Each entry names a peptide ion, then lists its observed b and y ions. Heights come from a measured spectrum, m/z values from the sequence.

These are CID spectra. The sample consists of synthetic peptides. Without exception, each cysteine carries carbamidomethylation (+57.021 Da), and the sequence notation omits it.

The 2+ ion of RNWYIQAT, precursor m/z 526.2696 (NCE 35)
191.103	7	y2
319.161	9	y3
367.193	3	b5++
431.222	8	b6++
432.245	4	y4
457.231	3	b3
466.741	100	b7++
595.309	1	y5
620.294	7	b4
733.378	21	b5
861.437	25	b6
932.474	10	b7

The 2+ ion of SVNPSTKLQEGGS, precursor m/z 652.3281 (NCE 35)
187.108	2	b2
301.151	14	b3
349.135	7	y4
398.203	2	b4
414.235	3	b8++
453.730	3	y9++
477.194	7	y5
478.264	5	b9++
485.235	3	b5
502.256	19	y10++
542.785	6	b10++
559.278	100	y11++
571.296	16	b11++
586.283	7	b6
590.278	26	y6
599.807	68	b12++
608.812	10	y12++
714.378	4	b7
718.373	9	y7
819.421	7	y8
827.462	10	b8
906.453	5	y9
955.521	23	b9
1003.505	70	y10
1084.563	13	b10
1117.548	15	y11
1141.585	3	b11

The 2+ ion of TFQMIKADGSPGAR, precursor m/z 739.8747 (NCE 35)
246.156	2	y2
249.123	3	b2
303.178	3	y3
330.159	1	y7++
365.678	1	y8++
377.182	15	b3
400.230	17	y4
429.725	4	y9++
468.236	3	b8++
486.267	5	y10++
487.262	5	y5
508.222	23	b4
540.263	4	b10++
544.284	63	y6
551.787	10	y11++
588.790	14	b11++
615.817	27	y12++
617.300	6	b12++
621.307	21	b5
652.819	4	b13++
659.311	38	y7
689.351	20	y13++
730.348	100	y8
749.401	2	b6
820.439	14	b7
858.443	79	y9
935.466	26	b8
971.527	28	y10
992.487	1	b9
1079.519	8	b10
1102.567	19	y11
1230.626	6	y12
1233.593	2	b12
1304.630	6	b13

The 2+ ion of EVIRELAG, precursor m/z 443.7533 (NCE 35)
147.076	38	y2
229.118	8	b2
260.160	8	y3
370.719	15	b6++
389.203	4	y4
406.237	100	b7++
545.304	19	y5
658.388	23	y6
740.430	31	b6

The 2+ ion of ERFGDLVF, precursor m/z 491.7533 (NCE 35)
166.086	33	y1
265.155	5	y2
286.151	3	b2
359.680	6	b6++
378.239	2	y3
409.214	36	b7++
433.219	3	b3
605.268	3	b5
697.356	4	y6
718.352	17	b6
817.420	100	b7

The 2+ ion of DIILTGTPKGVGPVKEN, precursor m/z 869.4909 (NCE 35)
342.202	26	b3
390.198	17	y3
455.286	14	b4
464.267	2	y9++
470.279	3	b9++
512.793	7	y10++
556.334	19	b5
586.320	9	y5
591.828	3	y12++
613.356	3	b6
625.361	2	b13++
642.351	19	y13++
643.341	31	y6
674.895	3	b14++
698.893	26	y14++
714.403	19	b7
738.943	5	b15++
742.409	5	y7
755.435	24	y15++
799.431	24	y8
803.464	100	b16++
811.456	36	b8
927.526	5	y9
996.572	7	b10
1024.579	74	y10
1095.641	41	b11
1125.626	17	y11
1152.662	14	b12
1182.648	57	y12
1283.695	40	y13
1348.783	22	b14
1396.779	12	y14
1476.878	7	b15

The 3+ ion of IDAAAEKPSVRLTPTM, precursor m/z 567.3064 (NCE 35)
229.118	10	b2
251.106	2	y2
300.155	4	b3
348.159	15	y3
371.193	3	b4
442.230	2	b5
449.206	2	y4
501.276	4	y9++
571.272	1	b6
626.356	2	b12++
629.845	7	y11++
665.363	13	y12++
676.880	46	b13++
700.882	10	y13++
718.392	7	y6
725.407	3	b14++
736.401	36	y14++
775.930	100	b15++
793.914	10	y15++

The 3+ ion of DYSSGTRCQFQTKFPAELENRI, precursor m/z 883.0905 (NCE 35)
402.246	6	y3
471.256	4	y8++
531.289	3	y4
544.790	6	y9++
608.838	2	y10++
644.373	9	y5
659.362	2	y11++
665.778	1	b11++
716.302	5	b12++
723.391	1	y12++
767.332	4	b7
773.415	5	y6
780.349	3	b13++
796.925	10	y13++
844.452	47	y7
853.883	60	b14++
860.954	3	y14++
902.410	1	b15++
927.362	1	b8
941.505	100	y8
1002.449	4	b17++
1055.421	6	b9
1088.573	40	y9
1098.055	3	y18++
1123.513	6	b19++
1141.571	3	y19++
1185.087	3	y20++
1202.490	8	b10
1216.668	5	y10
1317.716	5	y11
1330.548	12	b11
1431.596	8	b12
1559.691	3	b13

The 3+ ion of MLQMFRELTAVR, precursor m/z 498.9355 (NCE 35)
245.132	8	b2
345.224	4	y3
373.190	5	b3
404.204	4	b6++
422.754	2	y7++
446.272	12	y4
468.725	2	b7++
525.267	8	b8++
559.356	1	y5
561.808	16	y9++
575.791	2	b9++
625.837	100	y10++
682.379	21	y11++
688.399	2	y6
936.443	1	b7

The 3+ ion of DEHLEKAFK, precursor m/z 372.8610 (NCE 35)
147.113	12	y1
183.113	6	y3++
191.572	3	b3++
245.077	17	b2
247.160	9	y4++
248.114	3	b4++
294.181	14	y2
311.682	6	y5++
312.635	3	b5++
365.218	33	y3
382.136	12	b3
412.201	9	b7++
436.753	100	y7++
485.735	11	b8++
493.313	20	y4
495.220	34	b4
501.274	12	y8++
622.356	6	y5
624.262	19	b5
735.440	3	y6
752.357	3	b6

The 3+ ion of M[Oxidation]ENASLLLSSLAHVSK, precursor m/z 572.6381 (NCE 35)
234.145	5	y2
277.085	7	b2
327.700	2	y6++
333.213	5	y3
371.216	5	y7++
391.128	5	b3
414.732	27	y8++
462.165	10	b4
470.272	17	y4
471.274	51	y9++
527.816	17	y10++
541.309	29	y5
549.197	5	b5
584.358	10	y11++
627.874	29	y12++
654.393	15	y6
662.281	12	b6
663.393	34	y13++
692.350	10	b13++
720.414	100	y14++
741.425	24	y7
775.365	27	b7
785.401	24	b15++
828.457	41	y8
888.450	2	b8
941.541	12	y9

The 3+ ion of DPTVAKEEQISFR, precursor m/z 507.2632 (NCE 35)
175.119	1	y1
213.087	11	b2
261.655	2	y4++
314.135	9	b3
322.187	3	y2
325.685	2	y5++
409.219	24	y3
413.203	10	b4
435.714	3	b8++
454.727	1	y7++
484.240	6	b5
499.743	6	b9++
518.775	11	y8++
522.303	15	y4
554.293	100	y9++
556.285	4	b10++
599.801	2	b11++
603.828	36	y10++
650.362	5	y5
654.351	59	y11++
702.878	1	y12++
741.378	1	b7
870.420	1	b8
998.479	3	b9